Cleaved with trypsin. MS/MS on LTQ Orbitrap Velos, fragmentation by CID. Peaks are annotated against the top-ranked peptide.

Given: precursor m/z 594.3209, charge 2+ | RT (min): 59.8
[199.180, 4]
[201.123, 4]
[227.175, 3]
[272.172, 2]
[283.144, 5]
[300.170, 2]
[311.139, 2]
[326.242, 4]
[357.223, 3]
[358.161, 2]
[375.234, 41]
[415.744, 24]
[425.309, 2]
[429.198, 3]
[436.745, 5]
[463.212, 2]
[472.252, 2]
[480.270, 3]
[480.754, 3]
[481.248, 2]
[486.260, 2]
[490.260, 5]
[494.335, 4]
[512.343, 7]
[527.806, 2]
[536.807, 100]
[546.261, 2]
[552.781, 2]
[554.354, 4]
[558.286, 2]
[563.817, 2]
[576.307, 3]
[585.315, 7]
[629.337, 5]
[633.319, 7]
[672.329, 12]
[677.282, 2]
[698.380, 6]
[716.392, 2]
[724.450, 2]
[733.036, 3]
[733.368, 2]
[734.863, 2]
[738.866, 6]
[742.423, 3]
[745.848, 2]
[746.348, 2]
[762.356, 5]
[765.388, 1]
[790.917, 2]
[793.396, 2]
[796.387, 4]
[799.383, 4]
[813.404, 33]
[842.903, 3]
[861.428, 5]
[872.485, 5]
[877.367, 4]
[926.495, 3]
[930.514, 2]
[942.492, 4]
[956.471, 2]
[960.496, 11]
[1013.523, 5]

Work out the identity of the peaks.
y3 375.234 | y4 490.260 | y7++ 415.744 | y8++ 480.270 | y9++ 536.807 | b3 358.161 | b4 429.198 | b6 698.380 | b7 813.404 | b8 926.495 | b9 1013.523 | y3-H2O 357.223 | y4-H2O 472.252 | y5-NH3 629.337 | y6-NH3 742.423 | y8-NH3 942.492 | y9-H2O++ 527.806 | b7-NH3 796.387 | a2 201.123 | p-H2O++ 585.315

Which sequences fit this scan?
DLEAIRDLSR (near certain, 99%)

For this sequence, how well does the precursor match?
The error is -2.8 ppm, given a calculated m/z of 594.3226.

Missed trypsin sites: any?
Missed sites: 1, after R6.

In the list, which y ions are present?
y3, y4, y7, y8 and y9.

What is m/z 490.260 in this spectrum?
m/z 490.260 = y4; the last 4 residues (DLSR), charge 1+.